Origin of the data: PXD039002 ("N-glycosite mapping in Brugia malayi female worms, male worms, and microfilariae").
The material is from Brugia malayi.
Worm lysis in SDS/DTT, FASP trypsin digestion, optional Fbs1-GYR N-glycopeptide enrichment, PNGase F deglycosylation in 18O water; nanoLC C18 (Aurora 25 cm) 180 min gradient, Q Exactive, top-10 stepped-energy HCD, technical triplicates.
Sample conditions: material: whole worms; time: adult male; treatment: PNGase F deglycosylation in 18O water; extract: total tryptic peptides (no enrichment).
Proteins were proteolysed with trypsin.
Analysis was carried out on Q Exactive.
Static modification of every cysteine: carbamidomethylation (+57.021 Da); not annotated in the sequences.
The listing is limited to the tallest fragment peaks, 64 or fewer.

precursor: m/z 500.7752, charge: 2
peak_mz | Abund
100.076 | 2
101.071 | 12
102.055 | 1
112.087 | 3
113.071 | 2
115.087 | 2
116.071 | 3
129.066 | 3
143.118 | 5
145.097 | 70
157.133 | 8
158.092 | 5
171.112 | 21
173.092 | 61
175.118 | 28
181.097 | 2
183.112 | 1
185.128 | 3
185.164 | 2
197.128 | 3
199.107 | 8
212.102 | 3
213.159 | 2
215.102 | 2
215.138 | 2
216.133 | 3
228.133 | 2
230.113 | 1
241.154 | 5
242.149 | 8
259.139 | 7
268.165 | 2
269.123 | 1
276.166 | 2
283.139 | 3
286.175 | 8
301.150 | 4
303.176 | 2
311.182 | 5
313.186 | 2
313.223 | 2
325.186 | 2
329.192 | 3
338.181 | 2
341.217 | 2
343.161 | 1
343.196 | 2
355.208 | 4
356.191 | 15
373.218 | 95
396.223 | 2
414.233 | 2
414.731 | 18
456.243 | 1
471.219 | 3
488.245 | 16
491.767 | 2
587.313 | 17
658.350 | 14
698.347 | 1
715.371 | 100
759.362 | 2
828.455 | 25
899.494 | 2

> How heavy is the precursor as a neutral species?
Mass (neutral) 999.536 Da, computed as (m/z − 1.00728) × 2.

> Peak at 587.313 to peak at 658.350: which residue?
The spacing of 71.037 matches alanine (A), whose residue mass is 71.037.

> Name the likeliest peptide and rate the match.
TAIGAVDPTR, firm

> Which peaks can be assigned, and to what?
- y1+, 175.118
- y2+, 276.166
- y3+, 373.218
- y4+, 488.245
- y5+, 587.313
- y6+, 658.350
- y7+, 715.371
- y8+, 828.455
- y8++, 414.731
- y9+, 899.494
- b2+, 173.092
- b3+, 286.175
- b4+, 343.196
- b5+, 414.233
- y1-NH3+, 158.092
- y2-NH3+, 259.139
- y3-H2O+, 355.208
- y3-NH3+, 356.191
- y4-NH3+, 471.219
- y7-NH3+, 698.347
- b3-H2O+, 268.165
- b4-H2O+, 325.186
- b5-H2O+, 396.223
- a2+, 145.097
- parent-H2O++, 491.767
- internal-GA-CO, 101.071
- internal-GA, 129.066
- internal-IG-CO, 143.118
- internal-AI-CO, 157.133
- internal-IG, 171.112
- internal-PT-H2O, 181.097
- internal-AI, 185.128
- internal-PT, 199.107
- internal-VD, 215.102
- internal-GAV, 228.133
- internal-AIG, 242.149
- internal-AIGA, 313.186
- internal-IGAV, 341.217
- internal-GAVD, 343.161
- imm R-NH3, 112.087

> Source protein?
Bm10819 (Bm10819, A0A0J9Y1N4), residues 138 to 147; number of other genes with the same peptide: 1.

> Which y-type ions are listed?
y1, y2, y3, y4, y5, y6, y7, y8 and y9.

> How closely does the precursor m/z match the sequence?
The calculated m/z equals 500.7747; accordingly, the error equals +0.9 ppm.

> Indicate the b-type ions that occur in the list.
b2, b3, b4 and b5.